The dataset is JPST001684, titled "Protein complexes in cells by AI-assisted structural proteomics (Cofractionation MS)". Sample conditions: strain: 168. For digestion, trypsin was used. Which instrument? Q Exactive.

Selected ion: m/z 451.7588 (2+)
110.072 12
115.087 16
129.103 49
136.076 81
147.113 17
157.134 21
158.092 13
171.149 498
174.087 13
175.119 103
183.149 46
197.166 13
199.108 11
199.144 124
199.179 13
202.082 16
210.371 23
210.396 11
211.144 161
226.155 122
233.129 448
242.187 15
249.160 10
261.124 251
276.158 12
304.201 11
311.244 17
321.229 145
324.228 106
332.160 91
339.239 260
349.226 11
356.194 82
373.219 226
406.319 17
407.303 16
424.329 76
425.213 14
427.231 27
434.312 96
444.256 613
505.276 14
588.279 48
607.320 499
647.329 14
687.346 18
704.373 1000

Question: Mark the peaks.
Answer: 175.12 is y1 +R, 373.22 is y3 +PT, 444.26 is y4 +A, 607.32 is y5 +Y, 704.37 is y6 +P, 199.14 is b2 +VV, 158.09 is y1-NH3, 356.19 is y3-NH3, 427.23 is y4-NH3, 687.35 is y6-NH3, 171.15 is a2, 199.11 is internal-PT, 233.13 is internal-PY-CO, 261.12 is internal-PY, 332.16 is internal-PYA, 136.08 is Imm-Y

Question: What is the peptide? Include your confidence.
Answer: VVPYAPTR
Posterior probability: 99%

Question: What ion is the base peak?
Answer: m/z: 704.373 | Ion: y6 | Description: the last 6 residues (PYAPTR), charge 1+

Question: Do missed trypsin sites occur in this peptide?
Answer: No, none.